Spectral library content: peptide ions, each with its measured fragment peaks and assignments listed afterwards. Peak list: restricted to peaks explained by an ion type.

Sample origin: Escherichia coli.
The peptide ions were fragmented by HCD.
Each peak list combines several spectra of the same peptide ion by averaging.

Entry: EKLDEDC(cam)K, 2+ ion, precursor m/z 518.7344
101.1076	3	imm(K)
102.0553	7	a1
129.1025	100	y1-H2O
130.0866	10	y1-NH3
133.0433	6	imm(C(cam))
147.1131	20	y1
229.1182	4	LD internal
240.1346	37	b2-H2O
258.1451	4	b2
289.1334	5	y2-H2O
290.1169	5	y2-NH3
307.1437	50	y2
353.2188	8	b3-H2O
360.1043	4	DED internal
371.2294	6	b3
422.1708	10	y3
454.2141	5	y7²⁺
468.2459	4	b4-H2O
473.1880	4	LDED internal
533.2031	5	y4-H2O
551.2138	11	y4
666.2406	23	y5
712.3160	3	b6-H2O
779.3245	24	y6
Confidence in the match: 0.99